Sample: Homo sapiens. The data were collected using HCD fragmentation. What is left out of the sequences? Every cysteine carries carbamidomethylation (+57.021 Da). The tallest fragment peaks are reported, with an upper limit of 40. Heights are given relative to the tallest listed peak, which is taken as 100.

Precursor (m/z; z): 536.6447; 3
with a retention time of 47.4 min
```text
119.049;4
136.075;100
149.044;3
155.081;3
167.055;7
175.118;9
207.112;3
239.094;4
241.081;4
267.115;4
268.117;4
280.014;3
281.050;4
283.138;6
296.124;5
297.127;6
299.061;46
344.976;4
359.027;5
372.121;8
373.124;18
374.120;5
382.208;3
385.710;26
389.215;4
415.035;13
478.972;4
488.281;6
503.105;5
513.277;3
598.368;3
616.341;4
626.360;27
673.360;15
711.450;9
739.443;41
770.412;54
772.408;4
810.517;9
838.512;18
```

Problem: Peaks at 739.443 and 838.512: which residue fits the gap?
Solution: It works out to 99.069, which fits valine (V) (residue mass 99.068).

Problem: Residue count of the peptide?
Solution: Length: 14 residues.

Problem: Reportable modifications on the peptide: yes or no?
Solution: Yes: carbamylation on the N-terminus.

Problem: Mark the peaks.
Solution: 175.118 y1 +R; 389.215 y3 +VD; 488.281 y4 +V; 616.341 y5 +Q; 673.360 y6 +G; 770.412 y7 +P; 385.710 y7++; 513.277 b4; 626.360 b5 +L; 739.443 b6 +I; 838.512 b7 +V; 598.368 a5; 711.450 a6; 810.517 a7; 155.081 PG internal; 283.138 PGQ internal; 382.208 VPGQ internal

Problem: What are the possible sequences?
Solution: [Carbamyl]-ARELLIVPGQVVDR
Reliability: 99%

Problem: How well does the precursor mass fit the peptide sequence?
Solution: Using the theoretical m/z of 536.6458, one obtains an error of -2.0 ppm.

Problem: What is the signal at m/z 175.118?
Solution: m/z 175.118 corresponds to y1, i.e. the last residue (R), charge 1+.